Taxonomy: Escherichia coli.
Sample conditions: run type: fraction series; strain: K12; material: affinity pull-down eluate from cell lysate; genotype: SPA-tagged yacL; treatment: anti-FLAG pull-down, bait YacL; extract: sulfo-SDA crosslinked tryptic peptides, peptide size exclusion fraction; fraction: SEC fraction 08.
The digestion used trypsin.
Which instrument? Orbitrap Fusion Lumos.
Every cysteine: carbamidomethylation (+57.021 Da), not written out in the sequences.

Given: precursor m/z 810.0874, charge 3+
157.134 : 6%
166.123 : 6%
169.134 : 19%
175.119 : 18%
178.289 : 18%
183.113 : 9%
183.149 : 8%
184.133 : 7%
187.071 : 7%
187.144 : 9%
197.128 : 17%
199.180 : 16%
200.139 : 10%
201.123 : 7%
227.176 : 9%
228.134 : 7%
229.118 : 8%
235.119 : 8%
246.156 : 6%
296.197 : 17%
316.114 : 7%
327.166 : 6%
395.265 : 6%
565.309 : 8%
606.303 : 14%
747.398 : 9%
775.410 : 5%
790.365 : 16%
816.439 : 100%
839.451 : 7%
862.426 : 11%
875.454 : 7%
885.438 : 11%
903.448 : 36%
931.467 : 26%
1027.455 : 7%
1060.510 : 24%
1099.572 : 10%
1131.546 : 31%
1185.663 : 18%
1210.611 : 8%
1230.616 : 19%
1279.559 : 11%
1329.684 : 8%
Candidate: LLM(+15.99)EETGIPVVVAEDPLTCVAR, 0.99
Modifications: oxidation on M3 | Elemental formula: C105H178N26O35S2 | Calculated monoisotopic mass: 2427.2389 Da | Precursor error: +0.6 ppm | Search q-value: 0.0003 | Protein's organism: Escherichia coli | Precursor neutral mass: 2427.240 Da | Stretches of unproven order: M3-G7, P9-V10, P16-L17, T18-V20
Peak labels: 169.134 [internal PV-CO], 175.119 [y1+], 197.128 [internal PV], 199.180 [a2+], 227.176 [b2+], 246.156 [y2+], 296.197 [internal PVV], 316.114 [internal AED], 395.265 [internal PVVV], 606.303 [y5+], 790.365 [b7+], 816.439 [y7+], 839.451 [y16-H2O++], 875.454 [a8+], 885.438 [b8-H2O+], 903.448 [b8+], 931.467 [y8+], 1060.510 [y9+], 1099.572 [b10+], 1131.546 [y10+], 1230.616 [y11+], 1329.684 [y12+]